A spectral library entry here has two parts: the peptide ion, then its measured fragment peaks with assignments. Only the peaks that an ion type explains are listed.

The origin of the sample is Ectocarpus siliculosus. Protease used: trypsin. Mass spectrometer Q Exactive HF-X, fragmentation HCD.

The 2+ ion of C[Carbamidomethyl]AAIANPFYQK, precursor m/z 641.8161
[101.071, 16.96%] (Imm-Q); [120.081, 44.19%] (Imm-F); [129.103, 72.95%] (y1-H2O); [130.087, 16.13%] (y1-NH3); [133.043, 21.31%] (a1)
[136.076, 85.45%] (Imm-Y); [147.113, 27.54%] (y1); [204.080, 64.60%] (a2); [232.075, 52.69%] (b2); [258.145, 8.11%] (y2-NH3)
[303.112, 100.00%] (b3); [438.234, 16.66%] (y3); [682.357, 34.20%] (y5); [867.435, 32.06%] (y7); [980.514, 15.32%] (y8)
[1051.556, 20.87%] (y9)
Est. probability: 0.99

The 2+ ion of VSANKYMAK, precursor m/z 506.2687
[72.082, 66.12%] (Imm-V); [84.081, 35.38%] (Imm-K-NH3); [129.103, 100.00%] (y1-H2O); [130.087, 20.68%] (y1-NH3); [136.076, 28.60%] (Imm-Y)
[147.113, 36.32%] (y1); [159.113, 27.03%] (a2); [169.097, 12.36%] (b2-H2O); [187.108, 22.14%] (b2); [218.151, 17.62%] (y2)
[230.151, 18.84%] (a3); [413.219, 15.04%] (y7²⁺); [456.735, 64.76%] (y8²⁺); [512.255, 11.43%] (y4); [754.389, 12.41%] (y6)
[825.425, 16.49%] (y7); [912.460, 17.61%] (y8)
Est. probability: 0.99

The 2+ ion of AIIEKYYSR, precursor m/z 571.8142
[84.081, 18.14%] (Imm-K-NH3); [86.097, 90.48%] (Imm-L/I); [102.055, 6.21%] (Imm-E); [136.076, 10.41%] (Imm-Y); [157.134, 100.00%] (a2)
[175.119, 17.65%] (y1); [185.129, 72.36%] (b2); [215.140, 12.22%] (IE-CO internal); [240.134, 17.00%] (EK-H2O internal); [243.134, 14.47%] (IE internal)
[258.145, 6.89%] (EK internal); [262.150, 6.88%] (y2); [298.212, 17.00%] (b3); [358.691, 18.20%] (y5²⁺); [414.207, 15.80%] (y6-H2O²⁺)
[423.212, 8.70%] (y6²⁺); [425.215, 16.06%] (y3); [479.754, 45.70%] (y7²⁺); [536.299, 9.29%] (y8²⁺); [588.278, 45.87%] (y4)
[716.373, 44.90%] (y5); [827.398, 8.50%] (y6-H2O); [845.416, 62.01%] (y6); [958.500, 52.69%] (y7)
Est. probability: 0.99

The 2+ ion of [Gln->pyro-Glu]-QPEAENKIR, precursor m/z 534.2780
[84.045, 8.16%] (a1); [84.081, 9.84%] (Imm-K-NH3); [86.097, 10.75%] (Imm-L/I); [102.056, 60.27%] (Imm-E); [175.119, 100.00%] (y1)
[181.098, 38.01%] (a2); [201.087, 18.60%] (EA internal); [209.092, 53.77%] (b2); [288.203, 30.08%] (y2); [310.140, 8.21%] (a3)
[338.135, 55.31%] (b3); [365.714, 31.23%] (y6²⁺); [409.175, 18.13%] (b4); [416.299, 18.19%] (y3); [421.230, 21.47%] (y7-H2O²⁺)
[430.235, 10.04%] (y7²⁺); [478.761, 8.62%] (y8²⁺); [513.318, 7.28%] (y4-NH3); [525.275, 41.00%] (prec-H2O²⁺); [525.770, 44.25%] (prec-NH3²⁺)
[530.342, 52.97%] (y4); [659.384, 37.33%] (y5); [730.422, 29.82%] (y6); [841.456, 9.66%] (y7-H2O); [859.464, 52.93%] (y7)
Est. probability: 0.99

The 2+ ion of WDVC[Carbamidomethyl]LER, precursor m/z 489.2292
[72.081, 28.30%] (Imm-V); [86.097, 65.33%] (Imm-L/I); [159.092, 100.00%] (Imm-W); [175.119, 37.25%] (y1); [302.113, 23.74%] (b2)
[417.245, 13.92%] (y3); [480.714, 17.07%] (prec-NH3²⁺); [577.276, 40.31%] (y4); [676.345, 44.43%] (y5); [791.371, 51.93%] (y6)
Est. probability: 0.99